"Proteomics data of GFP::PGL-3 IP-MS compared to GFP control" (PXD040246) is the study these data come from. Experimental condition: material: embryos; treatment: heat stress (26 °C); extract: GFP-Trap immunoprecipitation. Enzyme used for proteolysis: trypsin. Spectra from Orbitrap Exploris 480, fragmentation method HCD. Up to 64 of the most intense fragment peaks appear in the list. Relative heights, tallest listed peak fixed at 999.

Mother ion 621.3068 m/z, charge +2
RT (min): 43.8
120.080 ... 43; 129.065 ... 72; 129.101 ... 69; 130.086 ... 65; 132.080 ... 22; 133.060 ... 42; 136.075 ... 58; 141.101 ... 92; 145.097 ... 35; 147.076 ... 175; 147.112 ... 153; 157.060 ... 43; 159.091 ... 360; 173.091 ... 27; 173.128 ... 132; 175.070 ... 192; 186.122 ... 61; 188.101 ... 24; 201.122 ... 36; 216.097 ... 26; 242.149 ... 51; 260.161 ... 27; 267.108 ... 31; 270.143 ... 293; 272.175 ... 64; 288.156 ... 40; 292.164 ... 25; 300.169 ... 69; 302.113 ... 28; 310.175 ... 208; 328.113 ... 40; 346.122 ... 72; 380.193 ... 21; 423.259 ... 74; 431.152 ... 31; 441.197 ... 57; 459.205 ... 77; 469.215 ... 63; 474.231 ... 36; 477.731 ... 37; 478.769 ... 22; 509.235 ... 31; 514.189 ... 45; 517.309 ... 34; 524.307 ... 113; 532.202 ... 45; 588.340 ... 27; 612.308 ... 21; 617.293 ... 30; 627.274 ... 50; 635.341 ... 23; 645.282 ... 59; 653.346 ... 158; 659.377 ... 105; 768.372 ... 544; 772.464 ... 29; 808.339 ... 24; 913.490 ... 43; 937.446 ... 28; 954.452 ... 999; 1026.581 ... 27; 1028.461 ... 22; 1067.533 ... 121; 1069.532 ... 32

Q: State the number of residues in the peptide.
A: 10 residues.

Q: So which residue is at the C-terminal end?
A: K, that is, lysine.

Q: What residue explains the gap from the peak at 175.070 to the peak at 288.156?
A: The difference is 113.086, which corresponds to leucine or isoleucine (L/I), residue mass 113.084.

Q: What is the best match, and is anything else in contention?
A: SSIWDETLYK, probability 0.99

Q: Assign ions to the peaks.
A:
* 954.45 = y7
* 768.37 = y6
* 159.09 = immonium W
* 270.14 = b3-H2O
* 310.18 = y2
* 175.07 = b2
* 147.08 = a2
* 653.35 = y5
* 147.11 = y1
* 173.13 = internal SI-CO
* 1067.53 = y8
* 524.31 = y4
* 459.21 = internal DETL
* 423.26 = y3
* 346.12 = internal DET
* 129.10 = y1-H2O
* 300.17 = internal IW
* 130.09 = y1-NH3
* 272.18 = internal IW-CO
* 469.22 = y7-NH3²⁺
* 136.08 = immonium Y
* 532.20 = internal WDET
* 157.06 = b2-H2O
* 288.16 = b3
* 328.11 = internal DET-H2O
* 477.73 = y7²⁺
* 201.12 = internal SI
* 474.23 = b4
* 431.15 = internal WDE
* 302.11 = internal WD
* 260.16 = a3
* 292.16 = y2-H2O
* 635.34 = y5-H2O